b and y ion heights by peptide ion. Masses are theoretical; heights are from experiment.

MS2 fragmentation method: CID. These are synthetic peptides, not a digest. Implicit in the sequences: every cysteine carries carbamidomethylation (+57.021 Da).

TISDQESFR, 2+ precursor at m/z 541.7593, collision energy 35
215.139 = 17 b2
302.171 = 1 b3
322.187 = 2 y2
409.219 = 5 y3
417.198 = 2 b4
434.693 = 5 y7^2+
491.235 = 2 y8^2+
666.321 = 4 y5
674.299 = 1 b6
781.348 = 5 y6
868.380 = 100 y7

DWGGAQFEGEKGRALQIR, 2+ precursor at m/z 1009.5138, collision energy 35
564.336 = 4 y10^2+
600.383 = 2 y5
813.505 = 1 y7
830.450 = 2 y15^2+
858.961 = 3 y16^2+
922.458 = 3 b17^2+
941.600 = 4 y8
952.000 = 100 y17^2+
1127.664 = 4 y10
1843.909 = 1 b17

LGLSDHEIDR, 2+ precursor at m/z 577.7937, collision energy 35
171.113 = 1 b2
175.119 = 12 y1
284.197 = 4 b3
290.146 = 8 y2
335.169 = 13 y5^2+
371.229 = 3 b4
392.683 = 5 y6^2+
403.230 = 18 y3
436.199 = 38 y7^2+
486.256 = 9 b5
492.741 = 67 y8^2+
521.252 = 100 y9^2+
532.273 = 31 y4
623.315 = 12 b6
669.331 = 62 y5
752.357 = 13 b7
784.358 = 32 y6
865.441 = 7 b8
871.390 = 56 y7
980.468 = 31 b9
984.474 = 6 y8
1041.496 = 6 y9

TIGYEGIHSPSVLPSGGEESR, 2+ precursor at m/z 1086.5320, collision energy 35
391.194 = 2 y3
520.236 = 2 y4
571.777 = 1 b11^2+
577.258 = 2 y5
621.288 = 2 b6
634.279 = 3 y6
719.850 = 2 y14^2+
721.311 = 4 y7
726.380 = 2 b14^2+
734.372 = 3 b7
769.896 = 2 b15^2+
798.407 = 1 b16^2+
804.902 = 9 y16^2+
818.364 = 80 y8
826.918 = 4 b17^2+
869.424 = 6 y17^2+
871.431 = 27 b8
931.448 = 37 y9
950.955 = 4 y18^2+
955.960 = 2 b19^2+
958.463 = 46 b9
979.466 = 28 y19^2+
999.476 = 2 b20^2+
1030.516 = 6 y10
1036.008 = 3 y20^2+
1055.516 = 10 b10
1117.548 = 7 y11
1142.548 = 3 b11
1214.601 = 100 y12
1241.616 = 16 b12
1301.633 = 61 y13
1354.700 = 42 b13
1438.692 = 42 y14
1538.785 = 1 b15
1551.776 = 2 y15
1595.806 = 1 b16
1608.798 = 7 y16
1737.840 = 2 y17
1781.870 = 1 b18
1910.913 = 3 b19

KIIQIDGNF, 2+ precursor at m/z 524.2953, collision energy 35
166.086 = 8 y1
280.129 = 4 y2
337.151 = 10 y3
355.270 = 3 b3
384.734 = 1 b7^2+
441.756 = 9 b8^2+
452.178 = 53 y4
483.329 = 75 b4
565.262 = 61 y5
596.413 = 100 b5
693.320 = 1 y6
711.440 = 23 b6
768.461 = 7 b7
882.504 = 30 b8
919.488 = 3 y8

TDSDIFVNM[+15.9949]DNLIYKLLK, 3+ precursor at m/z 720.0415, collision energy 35
217.082 = 3 b2
419.141 = 3 b4
502.829 = 2 y8^2+
532.225 = 6 b5
633.860 = 2 y10^2+
664.439 = 1 y5
679.293 = 2 b6
690.881 = 15 y11^2+
740.416 = 17 y12^2+
777.523 = 1 y6
778.362 = 2 b7
813.950 = 78 y13^2+
870.492 = 21 y14^2+
928.005 = 17 y15^2+
971.521 = 100 y16^2+
1029.035 = 8 y17^2+

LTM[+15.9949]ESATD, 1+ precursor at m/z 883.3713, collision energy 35
362.174 = 4 b3
393.162 = 1 y4
491.217 = 16 b4
522.204 = 5 y5
578.249 = 27 b5
649.286 = 100 b6
669.240 = 20 y6
750.334 = 70 b7
770.287 = 3 y7

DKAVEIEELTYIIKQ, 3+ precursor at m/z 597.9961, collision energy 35
244.129 = 1 b2
275.171 = 7 y2
383.229 = 2 y6^2+
388.255 = 4 y3
414.235 = 1 b4
501.340 = 6 y4
514.269 = 3 b9^2+
543.277 = 3 b5
564.793 = 10 b10^2+
568.814 = 4 y9^2+
646.324 = 5 b11^2+
656.361 = 3 b6
664.403 = 6 y5
689.877 = 2 y11^2+
702.866 = 18 b12^2+
739.411 = 3 y12^2+
759.409 = 34 b13^2+
765.451 = 5 y6
774.930 = 6 y13^2+
785.404 = 2 b7
823.456 = 100 b14^2+
914.447 = 2 b8
1027.531 = 1 b9
1291.642 = 1 b11
1404.726 = 2 b12
1517.810 = 6 b13

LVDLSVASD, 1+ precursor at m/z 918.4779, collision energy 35
292.114 = 3 y3
328.187 = 8 b3
441.271 = 6 b4
478.214 = 11 y5
528.303 = 34 b5
591.298 = 15 y6
627.371 = 82 b6
698.408 = 100 b7
706.325 = 21 y7
785.440 = 89 b8
805.394 = 2 y8

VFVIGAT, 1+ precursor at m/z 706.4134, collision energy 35
247.144 = 2 b2
346.213 = 20 b3
361.208 = 9 y4
459.297 = 20 b4
460.277 = 13 y5
516.318 = 24 b5
587.355 = 100 b6